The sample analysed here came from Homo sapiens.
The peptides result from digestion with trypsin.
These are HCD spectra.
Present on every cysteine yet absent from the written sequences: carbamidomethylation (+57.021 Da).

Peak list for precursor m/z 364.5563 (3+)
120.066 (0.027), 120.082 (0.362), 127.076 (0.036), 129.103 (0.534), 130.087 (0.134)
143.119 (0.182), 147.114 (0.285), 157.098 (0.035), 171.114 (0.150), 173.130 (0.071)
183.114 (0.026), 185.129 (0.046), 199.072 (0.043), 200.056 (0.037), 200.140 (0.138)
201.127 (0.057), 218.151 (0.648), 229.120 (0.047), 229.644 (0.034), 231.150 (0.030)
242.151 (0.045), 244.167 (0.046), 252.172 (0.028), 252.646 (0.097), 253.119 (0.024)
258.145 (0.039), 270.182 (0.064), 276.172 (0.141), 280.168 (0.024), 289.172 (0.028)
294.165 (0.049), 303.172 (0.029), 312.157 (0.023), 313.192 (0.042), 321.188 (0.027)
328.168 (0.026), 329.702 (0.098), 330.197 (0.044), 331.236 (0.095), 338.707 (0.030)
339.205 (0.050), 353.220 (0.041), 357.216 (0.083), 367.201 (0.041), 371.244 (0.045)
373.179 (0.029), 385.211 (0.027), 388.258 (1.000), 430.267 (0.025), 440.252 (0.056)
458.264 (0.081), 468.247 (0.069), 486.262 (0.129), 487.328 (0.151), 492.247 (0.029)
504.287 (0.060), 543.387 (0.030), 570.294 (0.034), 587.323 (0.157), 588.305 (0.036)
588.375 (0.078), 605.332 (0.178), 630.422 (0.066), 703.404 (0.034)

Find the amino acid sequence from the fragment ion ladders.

The neutral mass calculated from the precursor m/z 364.5563 and charge 3+ is 1090.647 Da.

y series, C-terminal end first, starting from the mass of water plus a proton (19.018):
y1 147.114: +128.096 = K
y2 218.151: +71.037 = A
y3 331.236: +113.085 = L/I
y4 388.258: +57.022 = G
y5 487.328: +99.070 = V
y6 588.375: +101.047 = T
y7 703.404: +115.029 = a mass that would fit D
Remaining mass between the last y ion and MH+: 388.25 = a gap, not read here

We read the b series from the N-terminus, starting from a proton (1.007):
b2 276.172: +275.165 = a gap that fits F + K (order open)
b4 504.287: +228.115 = a gap that fits D + L/I, or E + V (order open)
b5 605.332: +101.045 = T

The complement of y 703.404 lies 113.09 from b 276.172: L/I

So far the sequence reads [275.165 Da]L[115.029 Da]TVGLAK, with masses in place of the unread parts. L = Leu or Ile.

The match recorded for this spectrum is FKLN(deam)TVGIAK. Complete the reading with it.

Gap 275.165 -> FK (275.163)
Gap 115.029 -> N(deam) (115.027)
The whole peptide comes to 1090.639 Da, against 1090.647 measured.

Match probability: 0.99
Annotated peaks:
m/z 147.114: y1
m/z 218.151: y2
m/z 331.236: y3
m/z 388.258: y4
m/z 487.328: y5
m/z 244.167: y5++
m/z 588.375: y6
m/z 703.404: y7
m/z 276.172: b2
m/z 504.287: b4
m/z 252.646: b4++
m/z 605.332: b5
m/z 303.172: b5++
m/z 129.103: y1-H2O
m/z 130.087: y1-NH3
m/z 200.140: y2-H2O
m/z 201.127: y2-NH3
m/z 371.244: b3-H2O
m/z 587.323: b5-H2O
m/z 588.305: b5-NH3
m/z 294.165: b5-H2O++
m/z 143.119: int. GI-CO
m/z 157.098: int. VG
m/z 171.114: int. GI
m/z 185.129: int. IA
m/z 229.120: int. LN(deam)
m/z 242.151: int. GIA
m/z 258.145: int. TVG
m/z 270.182: int. VGI
m/z 357.216: int. KLN(deam)
m/z 458.264: int. KLN(deam)T
m/z 120.082: F immonium